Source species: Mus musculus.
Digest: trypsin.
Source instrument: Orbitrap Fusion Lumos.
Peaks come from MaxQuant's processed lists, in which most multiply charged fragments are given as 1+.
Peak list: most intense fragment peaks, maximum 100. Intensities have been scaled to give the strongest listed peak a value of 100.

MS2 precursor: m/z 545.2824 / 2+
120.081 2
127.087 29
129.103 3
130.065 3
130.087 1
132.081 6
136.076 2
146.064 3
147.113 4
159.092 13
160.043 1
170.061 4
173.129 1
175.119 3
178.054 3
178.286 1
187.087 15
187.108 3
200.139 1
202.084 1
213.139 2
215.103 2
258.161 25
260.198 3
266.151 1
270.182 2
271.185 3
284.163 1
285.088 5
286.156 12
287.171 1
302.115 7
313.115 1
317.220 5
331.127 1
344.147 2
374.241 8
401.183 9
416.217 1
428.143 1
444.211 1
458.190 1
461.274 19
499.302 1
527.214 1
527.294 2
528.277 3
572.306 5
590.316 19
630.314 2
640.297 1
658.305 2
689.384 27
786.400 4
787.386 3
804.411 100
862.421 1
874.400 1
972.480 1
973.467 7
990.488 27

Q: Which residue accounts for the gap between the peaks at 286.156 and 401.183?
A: The spacing comes out at 115.027. That corresponds to aspartate (D), residue mass 115.027.

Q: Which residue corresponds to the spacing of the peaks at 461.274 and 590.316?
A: The gap is 129.042, which matches glutamate (E), residue mass 129.043.

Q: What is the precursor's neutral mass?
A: The value is 1088.550 Da, the product of (m/z − 1.00728) and 2.

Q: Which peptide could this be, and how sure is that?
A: VWDVESGGLK - high

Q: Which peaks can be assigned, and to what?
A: 129.10 [y1-H2O]; 130.09 [y1-NH3]; 147.11 [y1]; 159.09 [Imm-W]; 187.11 [int DV-CO]; 202.08 [int SGG]; 215.10 [int DV]; 258.16 [a2]; 260.20 [y2]; 286.16 [b2]; 302.12 [int WD]; 317.22 [y3]; 331.13 [int ESGG]; 344.15 [int DVE]; 374.24 [y4]; 401.18 [b3]; 461.27 [y5]; 572.31 [y6-H2O]; 590.32 [y6]; 689.38 [y7]; 786.40 [y8-H2O]; 787.39 [y8-NH3]; 804.41 [y8]; 972.48 [y9-H2O]; 973.47 [y9-NH3]; 990.49 [y9]

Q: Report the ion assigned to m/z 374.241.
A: At m/z 374.241 the ion is y4, which denotes the last 4 residues (GGLK), charge 1+.

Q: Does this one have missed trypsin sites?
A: It has none.

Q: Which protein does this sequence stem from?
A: Ribosome biogenesis protein WDR12 (Wdr12, Q9JJA4), residues 282 to 291.

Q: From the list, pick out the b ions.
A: b2 and b3.